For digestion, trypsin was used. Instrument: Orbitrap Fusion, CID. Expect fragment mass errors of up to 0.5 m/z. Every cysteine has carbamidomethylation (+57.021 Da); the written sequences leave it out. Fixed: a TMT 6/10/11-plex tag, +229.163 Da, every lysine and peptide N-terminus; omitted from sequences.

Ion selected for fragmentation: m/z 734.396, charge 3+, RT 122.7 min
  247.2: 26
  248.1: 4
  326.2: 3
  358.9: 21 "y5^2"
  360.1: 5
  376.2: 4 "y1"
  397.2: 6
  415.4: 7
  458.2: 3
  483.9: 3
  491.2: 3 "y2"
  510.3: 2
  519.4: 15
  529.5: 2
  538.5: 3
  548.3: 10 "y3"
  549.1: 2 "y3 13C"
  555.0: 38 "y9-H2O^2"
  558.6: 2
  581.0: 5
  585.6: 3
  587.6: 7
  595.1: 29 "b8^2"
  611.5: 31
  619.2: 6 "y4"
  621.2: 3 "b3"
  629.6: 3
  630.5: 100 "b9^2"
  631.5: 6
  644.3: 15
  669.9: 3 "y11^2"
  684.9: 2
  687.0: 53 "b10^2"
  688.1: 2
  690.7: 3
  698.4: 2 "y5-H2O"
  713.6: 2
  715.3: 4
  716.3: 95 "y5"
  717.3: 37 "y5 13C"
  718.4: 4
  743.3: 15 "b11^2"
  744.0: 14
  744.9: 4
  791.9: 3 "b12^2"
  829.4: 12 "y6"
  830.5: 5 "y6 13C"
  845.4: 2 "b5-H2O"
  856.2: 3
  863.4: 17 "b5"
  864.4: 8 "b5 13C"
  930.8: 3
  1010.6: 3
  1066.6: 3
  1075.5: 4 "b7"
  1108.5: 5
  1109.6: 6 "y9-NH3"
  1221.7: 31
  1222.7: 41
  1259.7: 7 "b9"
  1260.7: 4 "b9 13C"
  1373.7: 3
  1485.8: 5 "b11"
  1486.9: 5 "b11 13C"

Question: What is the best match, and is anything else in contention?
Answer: ACCLEPDIAILPAGDK (high)

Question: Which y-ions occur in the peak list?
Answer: y1, y2, y3, y4, y5, y6 and y11.

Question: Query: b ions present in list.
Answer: b3, b5, b7, b8, b9, b10, b11 and b12.